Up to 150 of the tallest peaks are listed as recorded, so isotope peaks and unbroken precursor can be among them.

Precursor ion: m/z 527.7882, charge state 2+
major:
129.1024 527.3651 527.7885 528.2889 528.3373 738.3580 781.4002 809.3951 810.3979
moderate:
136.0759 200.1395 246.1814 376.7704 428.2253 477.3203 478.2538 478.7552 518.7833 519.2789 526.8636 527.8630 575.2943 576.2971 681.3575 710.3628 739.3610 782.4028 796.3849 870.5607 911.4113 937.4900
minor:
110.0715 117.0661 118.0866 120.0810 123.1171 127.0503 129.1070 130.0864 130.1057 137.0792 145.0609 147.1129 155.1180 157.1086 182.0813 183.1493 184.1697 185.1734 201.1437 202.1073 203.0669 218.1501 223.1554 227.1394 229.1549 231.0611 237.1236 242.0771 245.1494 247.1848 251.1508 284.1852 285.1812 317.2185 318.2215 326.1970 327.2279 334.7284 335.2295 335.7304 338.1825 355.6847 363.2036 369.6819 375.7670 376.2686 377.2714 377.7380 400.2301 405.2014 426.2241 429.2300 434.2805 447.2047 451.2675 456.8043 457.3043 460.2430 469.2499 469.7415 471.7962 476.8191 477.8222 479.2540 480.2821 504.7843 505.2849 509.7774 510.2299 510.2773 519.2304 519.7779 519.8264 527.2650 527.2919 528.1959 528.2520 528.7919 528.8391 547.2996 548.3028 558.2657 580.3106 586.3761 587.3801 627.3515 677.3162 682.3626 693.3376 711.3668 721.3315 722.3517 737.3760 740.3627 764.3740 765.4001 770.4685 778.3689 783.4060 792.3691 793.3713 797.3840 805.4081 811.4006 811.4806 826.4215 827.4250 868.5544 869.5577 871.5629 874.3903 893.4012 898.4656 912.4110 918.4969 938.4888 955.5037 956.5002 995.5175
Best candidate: RAAEFYAKV
Estimated confidence: 0.99
Runners-up: none found
Elemental formula: C49H75N13O13
Monoisotopic mass: 1053.5607 Da
Share of listed intensity explained: 55%
Bond coverage: 6 of 8
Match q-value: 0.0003
Protein match: 1-acyl-sn-glycerol-3-phosphate acyltransferase beta (AGPAT2, O15120)
Position in protein: 22-30
Protein's organism: Homo sapiens
Annotated peaks:
118.0866,y1
120.0810,F immonium
136.0759,Y immonium
137.0792,Y immonium isotope
200.1395,internal AK
201.1437,internal AK isotope
229.1549,y2-NH3
246.1814,y2
247.1848,y2 isotope
317.2185,y3
318.2215,y3 isotope
363.2036,internal YAK
369.6819,b6(2+)
400.2301,a4
405.2014,b7(2+)
428.2253,b4
429.2300,b4 isotope
460.2430,b8-H2O(2+)
469.2499,b8(2+)
480.2821,y4
518.7833,precursor-H2O(2+)
519.2789,precursor-NH3(2+)
519.7779,precursor-NH3(2+) isotope
527.7885,precursor(2+)
547.2996,a5
548.3028,a5 isotope
558.2657,b5-NH3
575.2943,b5
576.2971,b5 isotope
627.3515,y5
710.3628,a6
711.3668,a6 isotope
721.3315,b6-NH3
738.3580,b6
739.3610,b6 isotope
740.3627,b6 2nd isotope
781.4002,a7
782.4028,a7 isotope
783.4060,a7 2nd isotope
792.3691,b7-NH3
793.3713,b7-NH3 isotope
809.3951,b7
810.3979,b7 isotope
811.4006,b7 2nd isotope
898.4656,y8
937.4900,b8
938.4888,b8 isotope
Likely also present: GSDDTELRY, charge 2, m/z 528.24; its peaks: b2 145.0609, y1 182.0813, y2 338.1825, y3 451.2675, y4 580.3106, y5 681.3575, y6 796.3849, b8 874.3903, y7 911.4113

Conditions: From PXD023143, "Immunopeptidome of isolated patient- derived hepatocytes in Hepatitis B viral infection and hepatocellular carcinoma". The sample material stems from Homo sapiens. Peptides analyzed as is, no protease digest. Recorded with HCD fragmentation (instrument: Orbitrap Fusion Lumos).